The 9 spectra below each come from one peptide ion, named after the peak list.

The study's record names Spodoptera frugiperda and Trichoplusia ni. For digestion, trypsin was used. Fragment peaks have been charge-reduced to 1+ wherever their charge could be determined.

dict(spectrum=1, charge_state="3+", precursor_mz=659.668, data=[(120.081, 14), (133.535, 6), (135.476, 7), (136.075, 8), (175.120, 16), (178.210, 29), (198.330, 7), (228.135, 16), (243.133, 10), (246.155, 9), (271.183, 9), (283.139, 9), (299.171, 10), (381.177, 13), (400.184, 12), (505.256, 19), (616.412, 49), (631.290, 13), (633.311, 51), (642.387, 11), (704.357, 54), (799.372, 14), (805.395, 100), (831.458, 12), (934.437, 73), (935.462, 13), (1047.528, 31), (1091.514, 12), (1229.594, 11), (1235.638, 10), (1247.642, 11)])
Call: VQAAC(+57.02)TVSLLETAQC(+57.02)VAR - 0.99
Molecular formula: C81H141N25O28S2; Species: Trichoplusia ni
Interpreted peaks:
- y1, 175.120
- y2, 246.155
- y4, 505.256
- y5, 633.311
- y6, 704.357
- y7, 805.395
- y8, 934.437
- y9, 1047.528
- y11, 1247.642
- b2, 228.135
- b3, 299.171
- b6, 631.290
- b8-H2O, 799.372
- int(LE), 243.133

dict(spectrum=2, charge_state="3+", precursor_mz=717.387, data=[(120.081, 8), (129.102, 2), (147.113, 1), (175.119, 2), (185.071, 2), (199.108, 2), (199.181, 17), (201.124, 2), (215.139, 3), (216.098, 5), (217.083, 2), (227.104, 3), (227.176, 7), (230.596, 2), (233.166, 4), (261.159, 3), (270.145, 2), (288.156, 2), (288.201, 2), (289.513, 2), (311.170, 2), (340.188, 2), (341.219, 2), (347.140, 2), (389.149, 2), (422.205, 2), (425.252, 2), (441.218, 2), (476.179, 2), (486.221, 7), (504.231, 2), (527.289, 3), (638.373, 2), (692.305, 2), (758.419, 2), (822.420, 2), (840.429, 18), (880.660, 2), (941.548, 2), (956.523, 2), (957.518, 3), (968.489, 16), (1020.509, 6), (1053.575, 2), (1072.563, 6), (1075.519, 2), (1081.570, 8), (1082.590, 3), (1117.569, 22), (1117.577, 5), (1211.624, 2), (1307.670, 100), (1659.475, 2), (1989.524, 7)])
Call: LLSSLSEIPELQSDNVHIR - 0.90
Molecular formula: C93H156N26O32; Species: Trichoplusia ni
Interpreted peaks:
- y1, 175.119
- y2, 288.201
- y5, 638.373
- y7, 840.429
- y8, 968.489
- y9, 1081.570
- y11, 1307.670
- b2, 227.176
- y7-H2O, 822.420
- a2, 199.181
- int(PE-CO), 199.108
- int(LS), 201.124
- int(QS), 216.098
- int(SE), 217.083
- int(PE), 227.104
- int(LSS-H2O), 270.145
- int(LSS), 288.156
- int(EIP), 340.188

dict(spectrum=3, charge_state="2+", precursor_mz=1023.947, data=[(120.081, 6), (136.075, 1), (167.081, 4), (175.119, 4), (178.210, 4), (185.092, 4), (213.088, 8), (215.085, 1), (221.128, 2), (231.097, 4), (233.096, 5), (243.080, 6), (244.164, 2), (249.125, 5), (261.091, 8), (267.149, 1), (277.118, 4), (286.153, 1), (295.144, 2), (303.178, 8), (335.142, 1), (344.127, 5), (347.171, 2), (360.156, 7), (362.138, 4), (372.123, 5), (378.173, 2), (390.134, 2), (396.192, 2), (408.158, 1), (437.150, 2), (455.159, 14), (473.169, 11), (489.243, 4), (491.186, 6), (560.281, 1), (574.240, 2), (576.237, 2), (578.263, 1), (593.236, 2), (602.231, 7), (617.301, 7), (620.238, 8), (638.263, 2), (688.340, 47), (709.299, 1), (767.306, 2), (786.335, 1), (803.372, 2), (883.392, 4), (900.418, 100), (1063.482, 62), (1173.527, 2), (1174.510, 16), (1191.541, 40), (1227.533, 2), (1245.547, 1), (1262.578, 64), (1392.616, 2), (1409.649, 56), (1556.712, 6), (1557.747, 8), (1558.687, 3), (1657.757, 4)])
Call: EMETFFAQYPDAGAGEGAR - 0.99
Molecular formula: C89H127N23O31S; Species: Trichoplusia ni
Interpreted peaks:
- y1, 175.119
- y3, 303.178
- y5, 489.243
- y6, 560.281
- y7, 617.301
- y8, 688.340
- y9, 803.372
- y10, 900.418
- y11, 1063.482
- y12, 1191.541
- y13, 1262.578
- y14, 1409.649
- y15, 1556.712
- y16, 1657.757
- b2, 261.091
- b3, 390.134
- b4, 491.186
- y3-NH3, 286.153
- y9-NH3, 786.335
- y10-NH3, 883.392
- y12-H2O, 1173.527
- y12-NH3, 1174.510
- y13-NH3, 1245.547
- y14-NH3, 1392.616
- b2-H2O, 243.080
- b3-H2O, 372.123
- b4-H2O, 473.169
- b5-H2O, 620.238
- b6-H2O, 767.306
- a2, 233.096
- a3, 362.138
- int(PD-CO), 185.092
- int(PD), 213.088
- int(TF-CO), 221.128
- int(ET), 231.097
- int(TF), 249.125
- int(FF-CO), 267.149
- int(FF), 295.144
- int(FAQ), 347.171
- int(TFF), 396.192
- Imm-F, 120.081
- Imm-Y, 136.075

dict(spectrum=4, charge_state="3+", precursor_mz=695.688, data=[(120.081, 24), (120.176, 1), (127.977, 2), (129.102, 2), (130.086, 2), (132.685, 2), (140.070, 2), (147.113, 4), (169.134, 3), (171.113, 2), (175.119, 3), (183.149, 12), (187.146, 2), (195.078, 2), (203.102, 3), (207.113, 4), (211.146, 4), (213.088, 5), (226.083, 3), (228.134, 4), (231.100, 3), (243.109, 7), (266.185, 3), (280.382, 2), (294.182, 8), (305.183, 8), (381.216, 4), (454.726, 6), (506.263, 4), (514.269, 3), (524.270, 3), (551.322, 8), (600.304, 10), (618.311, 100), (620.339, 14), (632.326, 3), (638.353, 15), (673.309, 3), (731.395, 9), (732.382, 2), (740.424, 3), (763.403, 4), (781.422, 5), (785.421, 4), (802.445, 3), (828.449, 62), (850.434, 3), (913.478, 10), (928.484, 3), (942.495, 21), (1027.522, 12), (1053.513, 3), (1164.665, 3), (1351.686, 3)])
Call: ETPPVSGISFQNPLPTDGTK - 0.90
Molecular formula: C92H145N23O32; Species: Trichoplusia ni
Interpreted peaks:
- y1, 147.113
- y3, 305.183
- y6, 618.311
- y7, 731.395
- y8, 828.449
- y9, 942.495
- b2, 231.100
- b5, 524.270
- y1-H2O, 129.102
- y1-NH3, 130.086
- y6-H2O, 600.304
- y10-NH3, 1053.513
- b2-H2O, 213.088
- b5-H2O, 506.263
- b8-H2O, 763.403
- b9-H2O, 850.434
- a2, 203.102
- int(GI), 171.113
- int(PL-CO), 183.149
- int(PL), 211.146
- int(QN), 243.109
- int(PPV), 294.182
- int(PPVS), 381.216
- int(PPVSGI), 551.322
- Imm-F, 120.081

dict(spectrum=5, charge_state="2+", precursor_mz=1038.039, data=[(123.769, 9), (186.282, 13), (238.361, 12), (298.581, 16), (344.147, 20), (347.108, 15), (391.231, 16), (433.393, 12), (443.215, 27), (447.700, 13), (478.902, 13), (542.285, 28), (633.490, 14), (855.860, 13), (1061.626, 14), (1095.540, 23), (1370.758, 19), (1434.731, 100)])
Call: VEDVVVPEIPGM(+15.99)FTTLNAK - 0.90
Molecular formula: C93H151N21O30S; Species: Trichoplusia ni
Interpreted peaks:
- y10, 1095.540
- y13, 1434.731
- b3, 344.147
- b4, 443.215
- b5, 542.285

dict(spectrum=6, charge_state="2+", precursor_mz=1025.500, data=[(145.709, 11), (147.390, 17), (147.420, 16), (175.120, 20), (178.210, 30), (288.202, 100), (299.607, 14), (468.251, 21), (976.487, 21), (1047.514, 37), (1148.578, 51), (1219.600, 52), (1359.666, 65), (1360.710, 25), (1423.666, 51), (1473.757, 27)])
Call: ELGDVLGM(+15.99)ATAQMNISDLR - 0.90
Molecular formula: C84H144N24O31S2; Species: Trichoplusia ni
Interpreted peaks:
- y1, 175.120
- y2, 288.202
- y8, 976.487
- y9, 1047.514
- y10, 1148.578
- y11, 1219.600
- y13, 1423.666
- y13-CH4SO, 1359.666

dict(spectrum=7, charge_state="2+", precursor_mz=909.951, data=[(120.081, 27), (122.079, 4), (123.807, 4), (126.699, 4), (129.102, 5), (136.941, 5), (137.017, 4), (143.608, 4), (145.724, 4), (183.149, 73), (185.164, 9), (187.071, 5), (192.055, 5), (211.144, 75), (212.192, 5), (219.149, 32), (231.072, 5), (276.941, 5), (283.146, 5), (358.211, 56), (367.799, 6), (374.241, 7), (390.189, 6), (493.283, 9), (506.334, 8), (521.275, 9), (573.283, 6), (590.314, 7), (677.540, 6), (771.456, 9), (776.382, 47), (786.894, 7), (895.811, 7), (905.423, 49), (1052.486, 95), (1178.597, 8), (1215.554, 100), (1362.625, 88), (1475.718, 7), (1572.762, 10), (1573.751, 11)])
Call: FVPLFYFEGETDNLK - 0.99
Molecular formula: C88H123N17O25
Interpreted peaks:
- y3, 374.241
- y5, 590.314
- y7, 776.382
- y8, 905.423
- y9, 1052.486
- y10, 1215.554
- y11, 1362.625
- y12, 1475.718
- y13, 1572.762
- y13++, 786.894
- y1-H2O, 129.102
- y5-NH3, 573.283
- a2, 219.149
- int(PL-CO), 183.149
- int(EG), 187.071
- int(PL), 211.144
- int(PLF), 358.211
- int(PLFY), 521.275
- Imm-F, 120.081

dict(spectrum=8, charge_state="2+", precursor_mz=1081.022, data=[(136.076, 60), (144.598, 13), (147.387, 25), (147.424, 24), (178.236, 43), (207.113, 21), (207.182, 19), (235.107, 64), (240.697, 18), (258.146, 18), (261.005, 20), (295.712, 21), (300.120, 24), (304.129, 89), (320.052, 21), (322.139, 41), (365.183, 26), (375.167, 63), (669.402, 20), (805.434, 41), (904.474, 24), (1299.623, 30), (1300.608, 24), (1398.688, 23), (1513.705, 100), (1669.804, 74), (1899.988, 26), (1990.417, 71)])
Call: YASAVGVDVMTFDSETELVK - 0.90
Molecular formula: C95H149N21O34S
Interpreted peaks:
- y7, 805.434
- y11, 1299.623
- y12, 1398.688
- y13, 1513.705
- y15, 1669.804
- b2, 235.107
- b3, 322.139
- b3-H2O, 304.129
- b4-H2O, 375.167
- a2, 207.113
- int(SAV), 258.146
- Imm-Y, 136.076

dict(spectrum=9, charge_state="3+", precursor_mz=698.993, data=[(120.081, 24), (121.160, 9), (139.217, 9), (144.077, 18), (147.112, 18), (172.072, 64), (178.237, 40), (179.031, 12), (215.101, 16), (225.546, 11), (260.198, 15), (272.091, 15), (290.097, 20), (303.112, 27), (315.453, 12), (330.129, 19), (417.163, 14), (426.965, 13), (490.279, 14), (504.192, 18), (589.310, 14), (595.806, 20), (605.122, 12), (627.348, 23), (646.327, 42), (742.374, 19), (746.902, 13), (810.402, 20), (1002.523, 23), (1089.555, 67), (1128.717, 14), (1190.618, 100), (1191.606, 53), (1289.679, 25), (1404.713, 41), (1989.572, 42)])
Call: NGMSSDVDVTSFIDHTEIK - 0.99
Molecular formula: C88H139N23O34S; Species: Trichoplusia ni
Interpreted peaks:
- y1, 147.112
- y2, 260.198
- y4, 490.279
- y5, 627.348
- y6, 742.374
- y8, 1002.523
- y9, 1089.555
- y10, 1190.618
- y10++, 595.806
- y11, 1289.679
- y12, 1404.713
- b2, 172.072
- b3, 303.112
- a2, 144.077
- int(DV), 215.101
- int(SSD), 290.097
- int(DVD), 330.129
- int(SDVD), 417.163
- Imm-F, 120.081